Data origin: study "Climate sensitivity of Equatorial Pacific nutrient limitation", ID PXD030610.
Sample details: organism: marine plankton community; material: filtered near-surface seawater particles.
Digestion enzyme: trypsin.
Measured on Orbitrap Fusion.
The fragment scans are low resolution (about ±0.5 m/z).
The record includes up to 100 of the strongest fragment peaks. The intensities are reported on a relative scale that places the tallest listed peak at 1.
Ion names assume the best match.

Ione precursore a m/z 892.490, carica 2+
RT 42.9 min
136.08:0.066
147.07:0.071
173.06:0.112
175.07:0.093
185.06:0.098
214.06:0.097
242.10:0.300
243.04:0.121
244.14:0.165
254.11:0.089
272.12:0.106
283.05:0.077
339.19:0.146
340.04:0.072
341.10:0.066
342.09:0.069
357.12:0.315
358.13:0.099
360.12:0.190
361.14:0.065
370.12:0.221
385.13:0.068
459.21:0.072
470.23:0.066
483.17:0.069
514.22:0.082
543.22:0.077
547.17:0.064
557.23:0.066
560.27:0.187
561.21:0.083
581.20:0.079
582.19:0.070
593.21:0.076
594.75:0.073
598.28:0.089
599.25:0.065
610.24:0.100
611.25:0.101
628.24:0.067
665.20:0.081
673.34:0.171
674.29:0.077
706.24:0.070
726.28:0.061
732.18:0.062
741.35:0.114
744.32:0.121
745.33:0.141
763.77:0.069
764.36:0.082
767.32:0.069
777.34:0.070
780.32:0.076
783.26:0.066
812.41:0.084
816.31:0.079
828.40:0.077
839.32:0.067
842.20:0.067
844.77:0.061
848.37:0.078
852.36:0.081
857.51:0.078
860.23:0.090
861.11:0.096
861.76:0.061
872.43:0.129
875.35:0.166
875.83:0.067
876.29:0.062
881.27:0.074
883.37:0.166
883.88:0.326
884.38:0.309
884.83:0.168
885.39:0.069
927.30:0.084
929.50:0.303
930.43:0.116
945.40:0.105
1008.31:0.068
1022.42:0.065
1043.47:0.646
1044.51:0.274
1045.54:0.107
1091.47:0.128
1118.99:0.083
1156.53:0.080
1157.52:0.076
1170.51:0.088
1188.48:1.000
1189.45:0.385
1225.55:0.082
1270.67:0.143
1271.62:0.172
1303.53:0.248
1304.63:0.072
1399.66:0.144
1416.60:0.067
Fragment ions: 175.07 = y1 | 360.12 = y3 | 459.21 = y4 | 560.27 = y5 | 673.34 = y6 | 744.32 = y7 | 872.43 = y8 | 929.50 = y9 | 1043.47 = y10 | 1156.53 = y11 | 1270.67 = y12 | 1399.66 = y13 | 185.06 = b2 | 272.12 = b3 | 385.13 = b4 | 514.22 = b5 | 628.24 = b6 | 741.35 = b7 | 342.09 = y3-H2O | 543.22 = y5-NH3 | 726.28 = y7-H2O | 254.11 = b3-H2O | 610.24 = b6-H2O | 611.25 = b6-NH3 | 1022.42 = b10-H2O | 244.14 = a3 | 357.12 = a4 | 883.88 = parent-H2O++ | 884.38 = parent-NH3++ | 361.14 = y3 M+1 | 561.21 = y5 M+1 | 674.29 = y6 M+1 | 930.43 = y9 M+1 | 1044.51 = y10 M+1
Peptide call: LASIENINGQAITVANR (99%)
Modifications: none; Bonds covered: 14 of 16; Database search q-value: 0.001; Measured neutral mass: 1782.965 Da; Order not fixed by the main ion series: L1-A2, A15-N16